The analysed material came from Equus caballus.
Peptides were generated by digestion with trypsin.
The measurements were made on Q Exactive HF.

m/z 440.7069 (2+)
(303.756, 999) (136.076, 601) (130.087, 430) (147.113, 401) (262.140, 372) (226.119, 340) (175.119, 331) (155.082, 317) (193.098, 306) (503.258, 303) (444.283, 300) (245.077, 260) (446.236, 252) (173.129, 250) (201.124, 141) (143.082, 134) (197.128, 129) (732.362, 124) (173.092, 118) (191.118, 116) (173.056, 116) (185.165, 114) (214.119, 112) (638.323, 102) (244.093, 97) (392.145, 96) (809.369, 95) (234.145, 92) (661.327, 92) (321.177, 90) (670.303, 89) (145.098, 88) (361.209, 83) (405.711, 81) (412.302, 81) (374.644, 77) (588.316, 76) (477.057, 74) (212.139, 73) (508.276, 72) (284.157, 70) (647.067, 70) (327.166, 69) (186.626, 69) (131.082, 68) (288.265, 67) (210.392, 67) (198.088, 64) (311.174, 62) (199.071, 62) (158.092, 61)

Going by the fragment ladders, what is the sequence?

The precursor at m/z 440.7069 with charge 2+ has a neutral mass of 879.399 Da.

Series: y; read from: C-terminus; start: water plus a proton (19.018):
y1 147.113: +128.095 = K
y2 262.140: +115.027 = D
y3 361.209: +99.069 = V
y4 508.276: +147.067 = F
y? 809.369: +301.093 = a gap (could be D + W, in either order)
Whole peptide (MH+) minus the last y ion: 71.04 = A

So far the sequence reads A[301.093]FVDK, with masses in place of the unread parts.

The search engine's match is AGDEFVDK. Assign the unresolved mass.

GDE weighs 301.091, for the gap of 301.093.
Calculated mass 879.397 Da; observed 879.399 Da.

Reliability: 0.99
Fragment annotation: 130.09 y1-NH3 | 147.11 y1 | 244.09 b3 | 262.14 y2 | 361.21 y3 | 508.28 y4 | 809.37 y7
Likely also present: ATAAATVASAGPSSR (3+, m/z 439.90): 173.09 b2 | 175.12 y1 | 446.24 y4 | 503.26 y5 | 661.33 y7 | 732.36 y8